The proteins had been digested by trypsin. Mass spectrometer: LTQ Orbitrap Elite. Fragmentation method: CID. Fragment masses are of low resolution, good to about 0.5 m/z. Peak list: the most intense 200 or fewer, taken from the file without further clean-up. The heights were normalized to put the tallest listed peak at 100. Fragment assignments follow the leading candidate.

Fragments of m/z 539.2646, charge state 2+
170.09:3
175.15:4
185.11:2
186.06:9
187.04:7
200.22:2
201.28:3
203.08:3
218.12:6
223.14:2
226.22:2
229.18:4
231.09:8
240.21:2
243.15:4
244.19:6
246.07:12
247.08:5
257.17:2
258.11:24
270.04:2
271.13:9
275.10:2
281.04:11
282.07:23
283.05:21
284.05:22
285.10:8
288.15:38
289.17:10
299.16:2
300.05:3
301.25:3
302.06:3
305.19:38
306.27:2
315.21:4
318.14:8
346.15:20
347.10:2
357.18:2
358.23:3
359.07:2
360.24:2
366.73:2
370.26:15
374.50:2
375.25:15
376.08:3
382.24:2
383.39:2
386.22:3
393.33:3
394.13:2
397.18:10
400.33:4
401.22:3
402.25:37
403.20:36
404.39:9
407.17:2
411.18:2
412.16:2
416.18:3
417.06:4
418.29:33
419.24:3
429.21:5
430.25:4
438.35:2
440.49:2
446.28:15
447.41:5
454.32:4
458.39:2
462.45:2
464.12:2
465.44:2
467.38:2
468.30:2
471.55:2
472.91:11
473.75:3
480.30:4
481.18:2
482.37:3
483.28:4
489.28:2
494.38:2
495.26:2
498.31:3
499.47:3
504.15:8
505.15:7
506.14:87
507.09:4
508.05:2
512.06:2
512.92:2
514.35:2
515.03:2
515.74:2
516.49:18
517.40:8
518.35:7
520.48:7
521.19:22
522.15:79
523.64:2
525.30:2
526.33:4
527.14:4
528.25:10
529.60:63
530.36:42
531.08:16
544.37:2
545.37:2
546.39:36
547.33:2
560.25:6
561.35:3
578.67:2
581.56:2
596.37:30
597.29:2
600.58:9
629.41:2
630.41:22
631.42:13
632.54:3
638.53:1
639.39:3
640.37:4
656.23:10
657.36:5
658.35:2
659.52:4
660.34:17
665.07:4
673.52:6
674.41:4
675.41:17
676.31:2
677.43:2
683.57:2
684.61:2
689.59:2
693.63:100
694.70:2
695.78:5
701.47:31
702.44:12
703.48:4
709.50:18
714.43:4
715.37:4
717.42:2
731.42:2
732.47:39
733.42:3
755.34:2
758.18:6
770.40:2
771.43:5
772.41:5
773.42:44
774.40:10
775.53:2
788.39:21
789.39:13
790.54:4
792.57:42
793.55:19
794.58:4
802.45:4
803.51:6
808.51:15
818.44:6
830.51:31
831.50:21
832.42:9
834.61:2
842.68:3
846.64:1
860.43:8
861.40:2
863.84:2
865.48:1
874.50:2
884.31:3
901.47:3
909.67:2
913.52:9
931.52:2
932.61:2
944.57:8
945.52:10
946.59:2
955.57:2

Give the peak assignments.
218.12 → y2
258.11 → b2-NH3
275.10 → b2
288.15 → y3-NH3
305.19 → y3
318.14 → a3
346.15 → b3
375.25 → a4
386.22 → b4-NH3
400.33 → y4-H2O
402.25 → y8 2+
418.29 → y4
419.24 → y4 iso1
546.39 → y5
547.33 → y5 iso1
660.34 → b6
675.41 → y6
676.31 → y6 iso1
714.43 → y7-H2O
732.47 → y7
733.42 → y7 iso1
755.34 → b7-H2O
773.42 → b7
774.40 → b7 iso1
803.51 → y8
860.43 → b8
861.40 → b8 iso1
913.52 → b9-H2O

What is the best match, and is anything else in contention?
1. [Gln->pyro-Glu]-QYAGEQLSAK (99%)